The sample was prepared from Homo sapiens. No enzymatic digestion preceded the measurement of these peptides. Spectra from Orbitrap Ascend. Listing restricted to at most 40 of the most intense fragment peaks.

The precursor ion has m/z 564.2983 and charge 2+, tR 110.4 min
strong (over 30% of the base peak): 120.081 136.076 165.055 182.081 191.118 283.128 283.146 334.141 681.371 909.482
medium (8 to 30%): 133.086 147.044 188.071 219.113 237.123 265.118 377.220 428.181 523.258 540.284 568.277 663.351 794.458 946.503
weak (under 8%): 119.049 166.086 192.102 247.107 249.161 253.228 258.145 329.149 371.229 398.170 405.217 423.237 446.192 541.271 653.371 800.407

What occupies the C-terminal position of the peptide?
Tyrosine (Y).

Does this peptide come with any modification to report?
The answer is no.

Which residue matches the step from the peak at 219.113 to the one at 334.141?
The distance between the peaks is 115.028, which fits the residue mass of aspartate (D), 115.027.

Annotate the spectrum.
immonium F (120.081), immonium Y (136.076), y1+ (182.081), a2+ (191.118), b2+ (219.113), b3+ (334.141), y5+ (681.371), y6+ (794.458), y7+ (909.482), b8+ (946.503)

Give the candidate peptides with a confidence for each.
AFDIPRFVY
Estimated probability: 0.99
Also possible: n/a

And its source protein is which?
DNA polymerase epsilon subunit 2 (POLE2, P56282), residues 91 to 99.

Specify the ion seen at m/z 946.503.
m/z 946.503 is assigned as b8+, that is, the first 8 residues (AFDIPRFV), charge 1+.

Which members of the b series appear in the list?
b2, b3 and b8.

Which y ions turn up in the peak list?
y1, y5, y6 and y7.